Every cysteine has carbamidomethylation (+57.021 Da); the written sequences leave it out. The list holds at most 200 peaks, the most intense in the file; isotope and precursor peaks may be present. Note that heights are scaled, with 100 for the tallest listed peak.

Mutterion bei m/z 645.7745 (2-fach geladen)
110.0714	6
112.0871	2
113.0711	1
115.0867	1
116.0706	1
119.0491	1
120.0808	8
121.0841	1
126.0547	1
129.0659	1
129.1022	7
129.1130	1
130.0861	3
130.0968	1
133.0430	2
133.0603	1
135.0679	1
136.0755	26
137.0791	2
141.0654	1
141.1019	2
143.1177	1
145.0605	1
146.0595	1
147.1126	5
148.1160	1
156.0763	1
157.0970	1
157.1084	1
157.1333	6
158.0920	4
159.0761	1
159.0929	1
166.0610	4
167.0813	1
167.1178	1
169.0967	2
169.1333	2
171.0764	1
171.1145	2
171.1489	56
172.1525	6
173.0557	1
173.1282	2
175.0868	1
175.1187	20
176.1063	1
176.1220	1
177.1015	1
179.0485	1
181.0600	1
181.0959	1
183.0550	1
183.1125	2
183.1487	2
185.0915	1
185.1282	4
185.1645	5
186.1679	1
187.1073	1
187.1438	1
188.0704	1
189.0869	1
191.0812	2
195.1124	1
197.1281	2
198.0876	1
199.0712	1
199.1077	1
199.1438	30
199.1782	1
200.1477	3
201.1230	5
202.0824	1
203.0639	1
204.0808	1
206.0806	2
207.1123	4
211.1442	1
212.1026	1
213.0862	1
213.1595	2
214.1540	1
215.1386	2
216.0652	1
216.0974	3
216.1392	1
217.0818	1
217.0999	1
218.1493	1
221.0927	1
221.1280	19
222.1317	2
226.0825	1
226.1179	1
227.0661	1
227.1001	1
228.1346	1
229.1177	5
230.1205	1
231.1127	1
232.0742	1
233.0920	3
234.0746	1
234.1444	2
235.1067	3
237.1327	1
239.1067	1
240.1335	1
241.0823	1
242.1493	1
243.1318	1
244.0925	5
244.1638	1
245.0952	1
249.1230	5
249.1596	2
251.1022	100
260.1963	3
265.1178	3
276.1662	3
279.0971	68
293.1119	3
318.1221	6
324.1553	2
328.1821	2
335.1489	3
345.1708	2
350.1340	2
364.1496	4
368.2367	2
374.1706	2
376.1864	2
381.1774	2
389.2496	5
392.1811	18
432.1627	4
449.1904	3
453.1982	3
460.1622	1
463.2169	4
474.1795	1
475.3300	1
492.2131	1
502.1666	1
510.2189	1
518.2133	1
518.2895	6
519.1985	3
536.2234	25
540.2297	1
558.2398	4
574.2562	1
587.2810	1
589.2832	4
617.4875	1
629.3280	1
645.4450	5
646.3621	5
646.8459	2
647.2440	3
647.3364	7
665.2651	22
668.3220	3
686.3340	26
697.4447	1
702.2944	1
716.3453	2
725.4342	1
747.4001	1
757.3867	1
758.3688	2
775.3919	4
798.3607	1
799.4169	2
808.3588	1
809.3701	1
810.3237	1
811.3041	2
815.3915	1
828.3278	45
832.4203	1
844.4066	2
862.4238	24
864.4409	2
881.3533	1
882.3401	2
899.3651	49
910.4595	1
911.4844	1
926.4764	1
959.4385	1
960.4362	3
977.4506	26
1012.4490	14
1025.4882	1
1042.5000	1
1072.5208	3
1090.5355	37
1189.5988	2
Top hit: DYLAYESNCR - confident
PTMs: only the fixed ones | Theoretical neutral mass: 1289.5347 Da | Mass error: -0.2 ppm | Bond coverage: 8 of 9 | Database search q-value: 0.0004
Fragment assignments: 112.0871 is R-NH3 immonium; 129.1130 is R immonium; 133.0430 is C(cam) immonium; 136.0755 is Y immonium; 137.0791 is Y immonium isotope; 157.1084 is y1-H2O; 157.1333 is internal LA-CO; 158.0920 is y1-NH3; 175.1187 is y1; 176.1220 is y1 isotope; 185.1282 is internal LA; 189.0869 is internal ES-CO; 199.0712 is internal ES-H2O; 202.0824 is internal SN; 207.1123 is internal AY-CO; 217.0818 is internal ES; 235.1067 is internal AY; 251.1022 is a2; 265.1178 is internal YE-CO; 279.0971 is b2; 293.1119 is internal YE; 318.1221 is y2-NH3; 335.1489 is y2; 364.1496 is internal AYE; 374.1706 is b3-H2O; 392.1811 is b3; 432.1627 is y3-NH3; 449.1904 is y3; 463.2169 is b4; 518.2133 is y4-H2O; 519.1985 is y4-NH3; 536.2234 is y4; 665.2651 is y5; 810.3237 is y6-H2O; 811.3041 is y6-NH3; 828.3278 is y6; 881.3533 is y7-H2O; 882.3401 is y7-NH3; 899.3651 is y7; 1012.4490 is y8

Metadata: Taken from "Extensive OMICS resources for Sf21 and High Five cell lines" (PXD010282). Organisms in this study: Spodoptera frugiperda and Trichoplusia ni. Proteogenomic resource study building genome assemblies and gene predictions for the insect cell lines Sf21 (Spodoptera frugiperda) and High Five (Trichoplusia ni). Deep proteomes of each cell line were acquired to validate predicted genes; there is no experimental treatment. Sample conditions: strain: Sf21; material: cells; extract: tryptic peptides, high pH reversed-phase prefractionated; method: MaxQuant Andromeda peak list, HCD FTMS. The protein sample was treated with trypsin for digestion. These are deconvoluted peaks, so an ion of higher charge, the precursor included, can appear at its 1+ m/z.